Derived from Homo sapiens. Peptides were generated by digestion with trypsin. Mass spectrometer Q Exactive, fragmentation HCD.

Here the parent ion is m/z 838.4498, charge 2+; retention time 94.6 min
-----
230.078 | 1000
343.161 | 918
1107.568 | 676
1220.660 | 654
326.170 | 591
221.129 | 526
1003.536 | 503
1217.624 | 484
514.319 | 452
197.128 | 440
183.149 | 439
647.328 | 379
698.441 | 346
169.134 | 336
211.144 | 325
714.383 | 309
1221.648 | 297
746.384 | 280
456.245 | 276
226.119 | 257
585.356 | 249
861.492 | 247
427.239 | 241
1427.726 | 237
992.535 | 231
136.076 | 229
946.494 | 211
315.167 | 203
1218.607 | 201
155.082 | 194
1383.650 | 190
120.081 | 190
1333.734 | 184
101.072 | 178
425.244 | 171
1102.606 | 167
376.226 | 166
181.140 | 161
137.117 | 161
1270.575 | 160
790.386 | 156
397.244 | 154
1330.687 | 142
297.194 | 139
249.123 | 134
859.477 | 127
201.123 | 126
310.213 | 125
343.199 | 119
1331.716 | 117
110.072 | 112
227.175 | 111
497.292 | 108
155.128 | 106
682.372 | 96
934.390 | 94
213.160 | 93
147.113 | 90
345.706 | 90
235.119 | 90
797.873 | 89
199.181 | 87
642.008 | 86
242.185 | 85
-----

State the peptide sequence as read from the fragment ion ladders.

Precursor at m/z 838.4498 and 2+, hence neutral mass 1674.885 Da.

The y ions, taken from the C-terminus, build up from water plus a proton (19.018):
y1 181.140: +162.122 = R(+6.02)
y ion 514.319: +333.179 = a gap (residues unknown)
y ion 585.356: +71.037 = A
y ion 698.441: +113.085 = L/I
y ion 861.492: +163.051 = Y
y ion 992.535: +131.043 = M
y ion 1107.568: +115.033 = D
y ion 1220.660: +113.092 = L/I
y ion 1333.734: +113.074 = L/I
Intact peptide (MH+) less the final y ion: 342.16 = a gap (residues unknown)

b series | from N-terminus | start H+ (1.007):
b2 230.078: +229.071 = possibly D + N (order not shown)
b3 343.161: +113.083 = L/I
b4 456.245: +113.084 = L/I

Putting the steps together: [229.071 Da]LLLDMYLA[333.179 Da]R[+6.0201]. This is not a full sequence. Mass does not tell L from I, so L stands for either.

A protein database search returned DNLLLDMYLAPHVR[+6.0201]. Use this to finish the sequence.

229.071: DN, 229.070 by calculation
333.179: PHV, 333.180 by calculation
The peptide's calculated mass is 1674.886 Da.

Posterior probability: 99%
Matched peaks: 110.072 = imm H, 136.076 = imm Y, 181.140 = y1, 230.078 = b2, 315.167 = a3, 343.161 = b3, 456.245 = b4, 497.292 = y4-NH3, 514.319 = y4, 585.356 = y5, 698.441 = y6, 861.492 = y7, 992.535 = y8, 1107.568 = y9, 1220.660 = y10, 1333.734 = y11